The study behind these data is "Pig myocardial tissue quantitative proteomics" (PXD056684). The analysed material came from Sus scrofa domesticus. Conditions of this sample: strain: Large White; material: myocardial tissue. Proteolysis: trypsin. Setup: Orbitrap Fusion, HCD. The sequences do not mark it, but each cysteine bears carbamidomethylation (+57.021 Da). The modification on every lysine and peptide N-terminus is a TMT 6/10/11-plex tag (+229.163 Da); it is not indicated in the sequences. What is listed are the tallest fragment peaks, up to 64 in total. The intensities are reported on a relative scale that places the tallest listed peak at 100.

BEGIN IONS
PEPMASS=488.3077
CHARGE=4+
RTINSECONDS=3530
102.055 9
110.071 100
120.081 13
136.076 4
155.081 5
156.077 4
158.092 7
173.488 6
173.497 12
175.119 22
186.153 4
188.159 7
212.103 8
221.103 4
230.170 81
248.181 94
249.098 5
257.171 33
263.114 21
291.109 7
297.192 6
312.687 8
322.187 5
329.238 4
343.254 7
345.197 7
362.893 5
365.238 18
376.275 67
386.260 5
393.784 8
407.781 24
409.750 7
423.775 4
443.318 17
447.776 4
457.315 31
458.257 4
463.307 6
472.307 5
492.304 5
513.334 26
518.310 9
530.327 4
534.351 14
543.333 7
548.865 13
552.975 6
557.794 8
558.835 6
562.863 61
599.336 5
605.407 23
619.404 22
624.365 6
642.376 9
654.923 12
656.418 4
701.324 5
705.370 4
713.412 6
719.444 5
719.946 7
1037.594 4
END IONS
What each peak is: 110.071: Imm-H | 230.170: whole tag | 376.275: y1+ | 562.863: b7++ | 257.171: y2++ | 457.315: b4++ | 513.334: y2+ | 407.781: b3++ | 619.404: b8++ | 534.351: b6++ | 654.923: b9++ | 642.376: y3+ | 102.055: Imm-E | 212.103: PGG internal | 312.687: y3-H2O++ | 343.254: b1+ | 719.946: b10++ 13C | 713.412: y4+ | 624.365: y3-H2O+ | 155.081: PG internal | 719.444: b10++ | 472.307: NK internal | 1037.594: y8+
Assignment: LNKVPGGLAEHK
Match confidence: secure, 99%
PTMs: only the fixed ones
Formula: C80[13C]12H155N20[15N]3O22
Theoretical neutral mass: 1949.2031 Da
Mass error: -0.7 ppm
Intensity explained: 57%
Bonds covered: 9 of 11
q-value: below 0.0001
Measured neutral mass: 1949.202 Da